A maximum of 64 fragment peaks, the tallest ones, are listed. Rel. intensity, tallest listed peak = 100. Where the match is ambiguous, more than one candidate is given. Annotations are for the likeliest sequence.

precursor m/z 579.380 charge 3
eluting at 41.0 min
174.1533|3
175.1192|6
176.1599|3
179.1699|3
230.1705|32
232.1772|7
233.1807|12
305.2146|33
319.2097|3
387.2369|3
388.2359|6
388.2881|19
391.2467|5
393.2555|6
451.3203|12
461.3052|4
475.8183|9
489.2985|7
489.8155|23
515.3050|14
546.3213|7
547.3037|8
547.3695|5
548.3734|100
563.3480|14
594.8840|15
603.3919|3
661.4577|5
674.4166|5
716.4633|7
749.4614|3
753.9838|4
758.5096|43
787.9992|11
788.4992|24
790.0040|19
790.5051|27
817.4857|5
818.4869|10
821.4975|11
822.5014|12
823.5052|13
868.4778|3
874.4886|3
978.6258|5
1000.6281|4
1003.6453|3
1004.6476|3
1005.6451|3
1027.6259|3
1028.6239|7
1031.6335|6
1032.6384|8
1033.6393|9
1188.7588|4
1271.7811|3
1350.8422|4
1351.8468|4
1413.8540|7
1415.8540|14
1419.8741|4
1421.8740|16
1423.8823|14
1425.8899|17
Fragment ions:
451.32: y1 +K[TMTpro]
548.37: y2 +P
661.46: y3 +L
758.51: y4 +P
489.30: b2 +[TMTpro]-PS
546.32: b3 +G
978.63: b4 +K[TMTpro]
489.82: b4^2+
1188.76: b6 +PL
594.88: b6^2+
461.31: a2
674.42: int. SGK[TMTpro]P
305.21: tag ion
Proposed peptide: [TMTpro]-PSGK[TMTpro]PLPK[TMTpro], 99%
PTMs: a TMTpro tag on the N-terminus, a TMTpro tag on K4 and a TMTpro tag on K8
Elemental formula: C62[13C]21H141N13[15N]6O19
Calculated monoisotopic mass: 1735.1178 Da
Share of listed intensity explained: 37%
Bond coverage: 6 of 7
Protein: Protein DEK (DEK, P35659)
Neutral mass: 1735.118 Da
Order not shown by the fragments: P1-S2

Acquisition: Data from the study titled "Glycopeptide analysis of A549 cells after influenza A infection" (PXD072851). Peptides were produced with trypsin as the protease. Fragmentation method: HCD.